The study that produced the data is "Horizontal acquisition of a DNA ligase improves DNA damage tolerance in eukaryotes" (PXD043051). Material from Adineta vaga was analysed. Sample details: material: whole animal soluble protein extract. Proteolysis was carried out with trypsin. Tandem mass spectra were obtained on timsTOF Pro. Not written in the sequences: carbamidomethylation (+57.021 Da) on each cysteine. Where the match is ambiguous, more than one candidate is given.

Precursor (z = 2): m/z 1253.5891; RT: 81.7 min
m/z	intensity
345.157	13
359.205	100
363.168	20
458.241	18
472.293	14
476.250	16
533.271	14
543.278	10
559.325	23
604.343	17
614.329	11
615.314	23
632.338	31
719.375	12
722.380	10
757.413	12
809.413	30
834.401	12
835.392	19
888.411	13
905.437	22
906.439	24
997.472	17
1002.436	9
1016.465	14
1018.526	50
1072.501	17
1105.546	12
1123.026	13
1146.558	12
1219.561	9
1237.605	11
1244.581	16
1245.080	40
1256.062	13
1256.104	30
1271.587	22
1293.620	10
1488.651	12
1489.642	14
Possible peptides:
* FNTIGVSDAISMGTDGMSYSLPSR	secure, 99%
Modifications: none
Theoretical neutral mass: 2505.1516 Da
Error: +4.8 ppm
Explained intensity: 81%
Bond coverage: 17 of 23
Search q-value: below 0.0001
From protein: dihydroxy-acid dehydratase (IlvD, A0A4Y5R903)
Position in protein: 79-102
Interpreted peaks: [(359.205, "y3+"), (472.293, "y4+"), (559.325, "y5+"), (722.380, "y6+"), (809.413, "y7+"), (997.472, "y9+"), (1488.651, "y14+"), (1072.501, "y21++"), (1123.026, "y22++"), (363.168, "b3+"), (476.250, "b4+"), (533.271, "b5+"), (632.338, "b6+"), (719.375, "b7+"), (834.401, "b8+"), (905.437, "b9+"), (1018.526, "b10+"), (1105.546, "b11+"), (1293.620, "b13+"), (345.157, "b3-H2O+"), (458.241, "b4-H2O+"), (614.329, "b6-H2O+"), (615.314, "b6-NH3+"), (888.411, "b9-NH3+"), (1219.561, "b12-NH3+"), (604.343, "a6+"), (1244.581, "parent-H2O++"), (1245.080, "parent-NH3++"), (906.439, "b9+ 13C"), (1489.642, "y14+ 13C")]